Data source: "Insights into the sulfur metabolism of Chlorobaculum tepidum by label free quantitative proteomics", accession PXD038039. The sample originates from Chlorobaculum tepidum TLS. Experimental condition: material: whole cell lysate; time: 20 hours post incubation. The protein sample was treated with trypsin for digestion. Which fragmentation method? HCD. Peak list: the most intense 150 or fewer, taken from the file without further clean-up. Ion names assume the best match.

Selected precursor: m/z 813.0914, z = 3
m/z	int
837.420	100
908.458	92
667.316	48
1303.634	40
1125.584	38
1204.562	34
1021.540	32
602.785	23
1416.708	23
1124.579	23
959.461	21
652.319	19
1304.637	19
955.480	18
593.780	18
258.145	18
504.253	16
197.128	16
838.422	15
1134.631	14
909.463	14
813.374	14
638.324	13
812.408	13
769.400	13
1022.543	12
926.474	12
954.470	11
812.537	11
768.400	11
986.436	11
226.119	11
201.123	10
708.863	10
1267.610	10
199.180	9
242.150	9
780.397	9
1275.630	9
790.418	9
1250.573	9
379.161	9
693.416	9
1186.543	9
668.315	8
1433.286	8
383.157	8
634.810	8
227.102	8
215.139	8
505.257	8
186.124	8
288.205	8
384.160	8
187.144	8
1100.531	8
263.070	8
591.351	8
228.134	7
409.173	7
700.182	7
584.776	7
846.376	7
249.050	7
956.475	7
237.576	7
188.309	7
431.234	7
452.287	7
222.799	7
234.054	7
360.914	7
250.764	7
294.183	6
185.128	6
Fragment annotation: 185.128 internal LA | 197.128 b2 | 201.123 internal LS | 242.150 internal LAG | 258.145 internal GLS | 504.253 y4 | 505.257 y4 13C | 593.780 b11-H2O++ | 602.785 b11++ | 652.319 b12++ | 667.316 y5 | 668.315 y5 13C | 708.863 b13++ | 780.397 y6 | 837.420 y7 | 838.422 y7 13C | 846.376 b7 | 908.458 y8 | 909.463 y8 13C | 959.461 b8 | 1021.540 y9 | 1022.543 y9 13C | 1134.631 y10 | 1186.543 b11-H2O | 1204.562 b11 | 1275.630 a12 | 1303.634 b12 | 1304.637 b12 13C | 1416.708 b13
Top hit: PVYEYHGLSTGVILAGLYSNQR (confidence 0.99)
Modified residues: none; Share of listed intensity explained: 59%; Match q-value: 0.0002; Protein match: Protein translocase subunit SecA (secA, Q8KD18); Protein positions: 201-222